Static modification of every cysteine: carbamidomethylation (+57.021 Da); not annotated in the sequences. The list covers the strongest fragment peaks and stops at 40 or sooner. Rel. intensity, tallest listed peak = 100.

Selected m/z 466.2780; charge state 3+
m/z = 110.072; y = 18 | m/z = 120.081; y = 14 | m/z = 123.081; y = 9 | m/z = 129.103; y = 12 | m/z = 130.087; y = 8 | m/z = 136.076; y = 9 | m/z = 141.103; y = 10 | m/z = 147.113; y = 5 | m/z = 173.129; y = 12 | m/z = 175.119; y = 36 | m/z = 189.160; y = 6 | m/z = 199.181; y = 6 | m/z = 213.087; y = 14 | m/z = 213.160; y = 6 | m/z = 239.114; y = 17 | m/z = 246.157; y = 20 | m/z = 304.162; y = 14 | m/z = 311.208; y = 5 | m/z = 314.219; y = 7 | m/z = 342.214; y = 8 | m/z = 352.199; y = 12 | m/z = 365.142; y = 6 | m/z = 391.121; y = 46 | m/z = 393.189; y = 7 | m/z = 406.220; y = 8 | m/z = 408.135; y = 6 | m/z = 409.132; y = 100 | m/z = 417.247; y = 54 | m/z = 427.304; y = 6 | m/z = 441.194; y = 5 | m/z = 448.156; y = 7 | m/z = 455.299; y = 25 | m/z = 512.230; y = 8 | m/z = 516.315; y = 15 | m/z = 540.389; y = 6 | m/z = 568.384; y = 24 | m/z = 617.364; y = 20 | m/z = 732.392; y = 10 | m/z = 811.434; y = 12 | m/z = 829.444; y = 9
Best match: K(+114.04)VILPDTVLER
Estimated probability: 0.99
Modifications: a diglycine remnant of ubiquitin on K1 | Mass error: +2.6 ppm | Share of listed intensity explained: 41% | Bond coverage: 9 of 10 | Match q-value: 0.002 | Neutral mass: 1395.812 Da | Cleavage: one end was not made by the enzyme
Matched peaks: y3 = 417.247, y1 = 175.119, b3 = 455.299, b4 = 568.384, y5 = 617.364, y4 = 516.315, y2 = 304.162, y7-18 = 811.434, y6 = 732.392, y7 = 829.444, y7-18^2 = 406.220, b2 = 342.214, a2 = 314.219, a4 = 540.389, a3 = 427.304

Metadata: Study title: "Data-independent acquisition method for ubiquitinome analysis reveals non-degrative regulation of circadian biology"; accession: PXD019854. Material from Homo sapiens was analysed. Sample details: strain: U2OS; material: cells; treatment: MG132 (proteasome inhibitor); dose: 10 µM; time: 4 h; medium: DMEM with 10% fetal bovine serum; extract: diGly (K-ε-GG) antibody enrichment; fraction: pool P2. Protease used: trypsin. Measured on Q Exactive (HCD).